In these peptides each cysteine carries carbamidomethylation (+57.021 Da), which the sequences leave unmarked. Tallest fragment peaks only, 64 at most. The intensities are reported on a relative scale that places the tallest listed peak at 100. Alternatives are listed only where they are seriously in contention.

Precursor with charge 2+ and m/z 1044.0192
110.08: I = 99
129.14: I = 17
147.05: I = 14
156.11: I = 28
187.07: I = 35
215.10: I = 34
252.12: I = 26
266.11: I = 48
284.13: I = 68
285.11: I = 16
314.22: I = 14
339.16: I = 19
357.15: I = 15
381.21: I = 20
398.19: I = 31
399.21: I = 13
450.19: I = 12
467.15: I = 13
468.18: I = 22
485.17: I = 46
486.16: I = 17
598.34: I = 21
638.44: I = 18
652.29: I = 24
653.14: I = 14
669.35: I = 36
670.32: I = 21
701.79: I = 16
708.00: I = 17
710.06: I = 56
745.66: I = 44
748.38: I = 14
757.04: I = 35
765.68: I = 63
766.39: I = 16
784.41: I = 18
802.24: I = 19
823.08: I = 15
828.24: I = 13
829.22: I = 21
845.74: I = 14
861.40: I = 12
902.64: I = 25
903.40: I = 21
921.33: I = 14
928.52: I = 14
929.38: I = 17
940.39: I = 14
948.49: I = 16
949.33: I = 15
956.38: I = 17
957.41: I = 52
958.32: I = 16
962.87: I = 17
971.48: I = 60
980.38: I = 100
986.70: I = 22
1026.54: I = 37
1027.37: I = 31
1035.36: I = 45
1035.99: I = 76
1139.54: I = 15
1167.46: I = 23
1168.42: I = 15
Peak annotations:
147.05,y(1) +K
284.13,y(2) +H
398.19,y(3) +N
485.17,y(4) +S
598.34,y(5) +L
669.35,y(6) +A
784.41,y(7) +N[Deamidated]
921.33,y(8) +H
765.68,y(13)++
823.08,y(14)++ +D
986.70,y(17)++ +VVE
215.10,b(2) +DV
314.22,b(3) +V
828.24,b(7)
956.38,b(8) +Q
710.06,b(12)++
129.14,y(1)-H2O
266.11,y(2)-H2O
381.21,y(3)-NH3
468.18,y(4)-NH3
766.39,y(7)-H2O
187.07,a(2)
652.29,y(6)-NH3 or b(11)++
1035.36,prec-H2O++
1035.99,prec-NH3++
110.08,immonium H
486.16,y(4) M+1
Likeliest peptide: DVVEDNRQPLHN[Deamidated]ALSNHK
Estimated probability: 70%
Not ruled out: DVVEDN[Deamidated]RQPLHNALSNHK (20%); DVVEDNRQ[Deamidated]PLHNALSNHK (5%)
Localization is not certain.
From protein: Putative major capsid protein (SPN3US_0075, G5DEG8); Position in protein: 196-213

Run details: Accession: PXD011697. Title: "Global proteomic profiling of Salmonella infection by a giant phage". Sampled organism(s): Salmonella phage SPN3US. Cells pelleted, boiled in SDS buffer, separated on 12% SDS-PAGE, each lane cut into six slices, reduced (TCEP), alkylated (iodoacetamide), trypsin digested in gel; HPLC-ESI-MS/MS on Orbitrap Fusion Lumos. Sample conditions: material: cells; medium: M9CA medium with glucose. enzyme=trypsin. Measurements were performed with Orbitrap Fusion Lumos as the instrument. Fragment tolerance: 0.5 m/z.